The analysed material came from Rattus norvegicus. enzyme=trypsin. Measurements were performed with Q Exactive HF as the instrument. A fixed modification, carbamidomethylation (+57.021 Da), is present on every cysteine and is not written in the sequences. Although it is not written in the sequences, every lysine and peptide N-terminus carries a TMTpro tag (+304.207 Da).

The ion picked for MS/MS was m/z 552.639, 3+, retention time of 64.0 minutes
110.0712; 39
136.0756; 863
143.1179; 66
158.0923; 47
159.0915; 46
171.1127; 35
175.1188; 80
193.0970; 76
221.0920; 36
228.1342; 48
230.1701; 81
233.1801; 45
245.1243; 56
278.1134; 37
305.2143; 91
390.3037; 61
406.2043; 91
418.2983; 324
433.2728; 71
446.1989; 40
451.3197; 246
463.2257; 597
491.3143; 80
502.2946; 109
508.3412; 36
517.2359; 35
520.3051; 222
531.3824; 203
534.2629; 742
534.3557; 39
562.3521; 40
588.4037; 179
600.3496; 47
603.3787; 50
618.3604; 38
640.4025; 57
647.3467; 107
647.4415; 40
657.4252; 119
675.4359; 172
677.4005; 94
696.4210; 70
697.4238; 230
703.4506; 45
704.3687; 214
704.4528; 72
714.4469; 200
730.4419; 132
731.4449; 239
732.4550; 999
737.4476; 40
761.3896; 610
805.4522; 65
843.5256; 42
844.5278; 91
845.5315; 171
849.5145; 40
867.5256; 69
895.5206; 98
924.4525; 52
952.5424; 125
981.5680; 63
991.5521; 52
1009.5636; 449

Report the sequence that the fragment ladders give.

In neutral form, the 3+ precursor at m/z 552.639 has a mass of 1654.895 Da.

y ladder as read from the C-terminus, with water plus a proton (19.018) as the base:
y1 175.1188: +156.1010 = R
y? 406.2043: +231.0855 = possibly A + C(+57.02) (order not shown)
y? 463.2257: +57.0214 = G
y? 534.2629: +71.0372 = A
y? 647.3467: +113.0838 = L/I
y? 704.3687: +57.0220 = G
y? 761.3896: +57.0209 = G
y? 924.4525: +163.0629 = Y
Subtract the last y ion from the whole peptide (MH+): 731.45 = a gap (residues unknown)

b fragments, read from the N-terminus, starting with one proton (1.007):
b1 418.2983: +417.2910 = L/I with the terminal +304.21
b2 531.3824: +113.0841 = L/I
b3 588.4037: +57.0213 = G
b4 675.4359: +87.0322 = S
b5 732.4550: +57.0191 = G
b6 895.5206: +163.0656 = Y
b7 952.5424: +57.0218 = G
b8 1009.5636: +57.0212 = G

Sequence with mass gaps: LLGSGYGGLAG[231.0855]R. Mass does not tell L from I, so L stands for either.

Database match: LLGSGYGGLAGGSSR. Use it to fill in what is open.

231.0855 = GSS (calculated 231.086)
Whole peptide: calculated 1654.896 Da, measured 1654.895.

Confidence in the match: 99%
Explained peaks:
- imm. Y, 136.0756
- internal LG-CO, 143.1179
- y1-NH3+, 158.0923
- internal LG, 171.1127
- y1+, 175.1188
- internal GY-CO, 193.0970
- internal GY, 221.0920
- internal GGL, 228.1342
- y2-NH3+, 245.1243
- internal GYG, 278.1134
- tag ion, 305.2143
- a1+, 390.3037
- y4+, 406.2043
- b1+, 418.2983
- y5-NH3+, 446.1989
- y5+, 463.2257
- y6-NH3+, 517.2359
- b2+, 531.3824
- y6+, 534.2629
- b3+, 588.4037
- y7+, 647.3467
- a4+, 647.4415
- b4-H2O+, 657.4252
- b4+, 675.4359
- y8+, 704.3687
- b5-H2O+, 714.4469
- b5+, 732.4550
- y9+, 761.3896
- a6+, 867.5256
- b6+, 895.5206
- y10+, 924.4525
- b7+, 952.5424
- a8+, 981.5680
- b8-H2O+, 991.5521
- b8+, 1009.5636